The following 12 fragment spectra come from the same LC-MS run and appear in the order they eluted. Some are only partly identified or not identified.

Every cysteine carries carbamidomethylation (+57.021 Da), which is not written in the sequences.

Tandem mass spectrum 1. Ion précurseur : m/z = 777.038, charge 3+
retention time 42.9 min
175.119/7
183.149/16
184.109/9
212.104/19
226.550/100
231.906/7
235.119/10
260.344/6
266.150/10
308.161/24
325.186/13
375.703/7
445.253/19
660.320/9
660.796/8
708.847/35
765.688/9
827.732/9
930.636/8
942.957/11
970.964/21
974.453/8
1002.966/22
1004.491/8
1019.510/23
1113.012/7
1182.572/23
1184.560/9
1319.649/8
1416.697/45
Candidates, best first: {"NPLGGGNGM[+15.9949]VPHYSGTTLDAQAR": "90%"}
Cleavages seen: 9 of 22
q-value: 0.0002
Observed mass: 2328.092 Da
Peaks accounted for: y1 (175.12), a2 (184.11), b2 (212.10), PH internal (235.12), b3-NH3 (308.16), b3 (325.19), y4 (445.25), y12^2 (660.32), y13^2 (708.85), y20-CH4SO^2 (970.96), y19^2 (974.45), y20^2 (1002.97), y10 (1019.51), y11 (1182.57), y12 (1319.65), y13 (1416.70)

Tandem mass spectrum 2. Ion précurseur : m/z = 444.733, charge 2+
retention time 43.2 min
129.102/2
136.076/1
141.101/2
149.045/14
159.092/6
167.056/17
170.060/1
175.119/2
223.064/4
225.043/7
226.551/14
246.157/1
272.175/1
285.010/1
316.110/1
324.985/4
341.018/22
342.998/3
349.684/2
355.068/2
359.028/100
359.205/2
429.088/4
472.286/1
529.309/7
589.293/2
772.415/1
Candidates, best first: {"LWDVEAR": "90%"}
Cleavages seen: 3 of 6
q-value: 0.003
Observed mass: 887.451 Da
Peaks accounted for: immonium W (159.09), y1 (175.12), y2 (246.16), a2 (272.18), y5 (589.29)

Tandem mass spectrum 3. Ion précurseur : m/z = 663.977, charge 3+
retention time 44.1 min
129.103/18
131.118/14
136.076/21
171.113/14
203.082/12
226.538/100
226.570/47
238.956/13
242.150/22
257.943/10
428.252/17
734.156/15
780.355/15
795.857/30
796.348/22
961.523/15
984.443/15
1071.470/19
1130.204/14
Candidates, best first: {"IQSAPTGTYSGFMDCARK": "90%"}
Cleavages seen: 5 of 17
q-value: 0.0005
Observed mass: 1988.909 Da
Peaks accounted for: y1-H2O (129.10), immonium Y (136.08), b2 (242.15), y6 (780.36), y14^2 (795.86), y8 (984.44), y9 (1071.47)

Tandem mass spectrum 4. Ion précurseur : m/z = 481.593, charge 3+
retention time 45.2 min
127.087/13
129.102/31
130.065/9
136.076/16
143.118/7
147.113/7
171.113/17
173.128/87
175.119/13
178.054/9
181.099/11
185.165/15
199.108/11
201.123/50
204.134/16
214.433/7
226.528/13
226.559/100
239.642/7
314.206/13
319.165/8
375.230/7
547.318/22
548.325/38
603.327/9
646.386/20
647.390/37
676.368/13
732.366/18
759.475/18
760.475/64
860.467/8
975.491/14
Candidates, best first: {"PTVAVDKEELWR": "90%"}
Cleavages seen: 6 of 11
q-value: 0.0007
Observed mass: 1441.757 Da
Peaks accounted for: a2 (171.11), y1 (175.12), b2-H2O (181.10), b2 (199.11), y4 (603.33), y5 (732.37), y6 (860.47), y7 (975.49)

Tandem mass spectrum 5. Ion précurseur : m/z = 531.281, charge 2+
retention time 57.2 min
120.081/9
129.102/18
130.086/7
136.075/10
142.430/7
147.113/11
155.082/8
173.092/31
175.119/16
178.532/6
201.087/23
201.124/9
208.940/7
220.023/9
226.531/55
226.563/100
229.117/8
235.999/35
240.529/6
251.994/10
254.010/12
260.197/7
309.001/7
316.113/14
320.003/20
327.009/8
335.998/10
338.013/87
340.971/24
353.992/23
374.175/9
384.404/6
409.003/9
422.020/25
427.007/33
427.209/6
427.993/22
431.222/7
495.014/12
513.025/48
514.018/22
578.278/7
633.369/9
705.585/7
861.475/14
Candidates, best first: {"AEDIMIEIK": "90%"}
Cleavages seen: 5 of 8
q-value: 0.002
Observed mass: 1060.547 Da
Peaks accounted for: y1-H2O (129.10), y1-NH3 (130.09), y1 (147.11), a2 (173.09), b2 (201.09), y2 (260.20), b3 (316.11), y5 (633.37), y7 (861.48)

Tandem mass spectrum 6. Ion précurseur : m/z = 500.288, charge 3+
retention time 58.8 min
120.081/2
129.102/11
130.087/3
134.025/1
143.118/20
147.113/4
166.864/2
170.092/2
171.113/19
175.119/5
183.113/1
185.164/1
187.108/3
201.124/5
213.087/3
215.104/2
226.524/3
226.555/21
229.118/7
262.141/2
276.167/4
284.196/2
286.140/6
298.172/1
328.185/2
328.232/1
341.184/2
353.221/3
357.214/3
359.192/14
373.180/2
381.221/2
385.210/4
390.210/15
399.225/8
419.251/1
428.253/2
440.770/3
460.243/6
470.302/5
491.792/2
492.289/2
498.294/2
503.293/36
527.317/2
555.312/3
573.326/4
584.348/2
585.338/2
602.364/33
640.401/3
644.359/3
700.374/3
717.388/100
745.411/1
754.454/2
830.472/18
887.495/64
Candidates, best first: {"GLKLDLNTALTPDK": "99%"}
Cleavages seen: 10 of 13
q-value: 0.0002
Observed mass: 1497.842 Da
Peaks accounted for: y1-H2O (129.10), y1-NH3 (130.09), a2 (143.12), y1 (147.11), b2 (171.11), y2 (262.14), y3-H2O (341.18), y3 (359.19), b8-H2O^2 (419.25), b8^2 (428.25), y4 (460.24), b5 (527.32), y5-H2O (555.31), y5 (573.33), b6 (640.40), y6 (644.36), y7 (745.41), b7 (754.45)
Looks chimeric with: LGIDVLNTR/2 at m/z 500.79, with y1 (175.12), y2 (276.17), b3 (284.20), y3 (390.21), b4 (399.23), b5 (498.29), y4 (503.29), y5 (602.36), y6 (717.39), y7 (830.47), y8 (887.50)

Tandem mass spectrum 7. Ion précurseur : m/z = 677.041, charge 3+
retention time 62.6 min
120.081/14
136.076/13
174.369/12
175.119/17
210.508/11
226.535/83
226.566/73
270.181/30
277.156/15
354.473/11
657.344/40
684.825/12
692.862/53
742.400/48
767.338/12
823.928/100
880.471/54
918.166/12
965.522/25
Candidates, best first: {"VGILYVAPGQREESEILR": "90%"}
Cleavages seen: 7 of 17
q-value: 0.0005
Observed mass: 2028.101 Da
Peaks accounted for: immonium Y (136.08), y1 (175.12), b3 (270.18), LY internal (277.16), y11^2 (657.34), y12^2 (692.86), y13^2 (742.40), y14^2 (823.93), y15^2 (880.47), y17^2 (965.52)

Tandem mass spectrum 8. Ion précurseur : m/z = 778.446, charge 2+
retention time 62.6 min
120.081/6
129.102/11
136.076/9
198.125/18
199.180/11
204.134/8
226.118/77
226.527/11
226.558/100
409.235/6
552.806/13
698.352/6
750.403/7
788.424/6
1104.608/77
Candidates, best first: {"LLPQPGYVNSVALGK": "60%"}
Observed mass: 1554.877 Da
Peaks accounted for: y1-H2O (129.10), immonium Y (136.08), a2 (199.18), y2 (204.13), y11^2 (552.81), y11 (1104.61)

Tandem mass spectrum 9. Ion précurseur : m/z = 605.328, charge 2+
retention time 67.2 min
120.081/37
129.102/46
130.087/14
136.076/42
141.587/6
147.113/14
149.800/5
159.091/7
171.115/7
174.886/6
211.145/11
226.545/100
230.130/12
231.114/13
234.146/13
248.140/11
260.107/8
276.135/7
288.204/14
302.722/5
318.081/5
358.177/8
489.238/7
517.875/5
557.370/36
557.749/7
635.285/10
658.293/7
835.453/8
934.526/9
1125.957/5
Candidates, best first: {"QFVYDPLISK": "99%"}
Cleavages seen: 5 of 9
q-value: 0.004
Observed mass: 1208.641 Da
Peaks accounted for: immonium F (120.08), y1-H2O (129.10), y1-NH3 (130.09), immonium Y (136.08), y1 (147.11), PL internal (211.15), y2 (234.15), a2 (248.14), b2 (276.14), b3-NH3 (358.18), YDPL internal (489.24), y5 (557.37), b5-H2O (635.29), y7 (835.45), y8 (934.53)

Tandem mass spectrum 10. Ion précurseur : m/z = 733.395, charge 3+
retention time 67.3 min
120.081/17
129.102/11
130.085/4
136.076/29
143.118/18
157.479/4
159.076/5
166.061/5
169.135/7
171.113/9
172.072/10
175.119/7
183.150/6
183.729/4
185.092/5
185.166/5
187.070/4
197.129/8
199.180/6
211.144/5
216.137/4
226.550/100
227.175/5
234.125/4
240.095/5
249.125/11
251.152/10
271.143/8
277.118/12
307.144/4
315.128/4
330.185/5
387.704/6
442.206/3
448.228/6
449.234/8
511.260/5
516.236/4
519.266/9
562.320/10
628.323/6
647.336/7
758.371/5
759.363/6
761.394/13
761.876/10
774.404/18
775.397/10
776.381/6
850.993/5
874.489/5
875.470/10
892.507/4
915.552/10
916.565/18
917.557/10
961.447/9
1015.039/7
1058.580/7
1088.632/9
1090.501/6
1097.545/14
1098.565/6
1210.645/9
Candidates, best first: {"AVDEVIREGQILTPDLGGTSK": "90%"}
Cleavages seen: 7 of 20
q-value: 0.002
Observed mass: 2197.163 Da
Peaks accounted for: y1-H2O (129.10), y1-NH3 (130.09), a2 (143.12), b2 (171.11), y2-H2O (216.14), y8^2 (387.70), b8-NH3^2 (448.23), y5 (449.23), y6 (562.32), y8 (774.40), b16^2 (875.47), y17^2 (892.51), b10 (1097.55), b11 (1210.65)

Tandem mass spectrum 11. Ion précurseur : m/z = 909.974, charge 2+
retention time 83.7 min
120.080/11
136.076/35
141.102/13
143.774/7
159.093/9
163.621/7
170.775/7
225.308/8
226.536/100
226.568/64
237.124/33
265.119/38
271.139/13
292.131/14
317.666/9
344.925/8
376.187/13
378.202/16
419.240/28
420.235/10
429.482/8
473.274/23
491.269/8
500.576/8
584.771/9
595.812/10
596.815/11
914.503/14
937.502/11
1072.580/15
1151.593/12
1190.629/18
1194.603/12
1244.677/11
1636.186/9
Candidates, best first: {"[+42.0106]-AVYQATASAPVNIACIK": "90%"}
Cleavages seen: 6 of 16
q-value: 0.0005
Observed mass: 1817.933 Da
Peaks accounted for: immonium Y (136.08), b3 (376.19), y3 (420.24), y4 (491.27), y8 (914.50), y10 (1072.58), y12 (1244.68)

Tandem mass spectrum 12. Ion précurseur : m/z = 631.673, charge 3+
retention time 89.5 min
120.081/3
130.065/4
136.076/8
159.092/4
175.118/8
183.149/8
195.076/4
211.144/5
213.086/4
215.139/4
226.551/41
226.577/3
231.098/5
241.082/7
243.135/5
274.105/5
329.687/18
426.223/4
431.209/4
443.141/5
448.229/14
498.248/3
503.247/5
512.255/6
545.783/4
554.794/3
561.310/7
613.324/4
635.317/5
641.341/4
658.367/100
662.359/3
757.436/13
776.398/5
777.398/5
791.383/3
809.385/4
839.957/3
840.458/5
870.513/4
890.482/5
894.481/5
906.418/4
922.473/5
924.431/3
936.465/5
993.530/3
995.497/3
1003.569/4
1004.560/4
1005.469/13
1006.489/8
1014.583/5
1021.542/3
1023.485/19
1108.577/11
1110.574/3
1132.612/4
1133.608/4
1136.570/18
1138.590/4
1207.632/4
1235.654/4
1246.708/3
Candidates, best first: {"VDTRYPFGSLVPLWSR": "99%"}
Cleavages seen: 10 of 15
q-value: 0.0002
Observed mass: 1891.997 Da
Peaks accounted for: immonium F (120.08), immonium Y (136.08), immonium W (159.09), y1 (175.12), PL-CO internal (183.15), PL internal (211.14), y5^2 (329.69), y3-NH3 (431.21), y3 (448.23), b9-H2O^2 (503.25), b9^2 (512.26), y4 (561.31), b5 (635.32), y5-NH3 (641.34), y5 (658.37), y6 (757.44), y14^2 (839.96), y14^2 iso1 (840.46), y7 (870.51), b8 (936.47), a9 (995.50), b9-H2O (1005.47), y9 (1014.58), b9 (1023.49), a10 (1108.58), b10 (1136.57), b11 (1235.65)

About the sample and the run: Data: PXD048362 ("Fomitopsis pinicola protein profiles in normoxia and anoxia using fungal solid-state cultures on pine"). The sample was prepared from Fomitopsis pinicola. Peptides were produced with trypsin as the protease. The mass spectrometer was Orbitrap Exploris 480.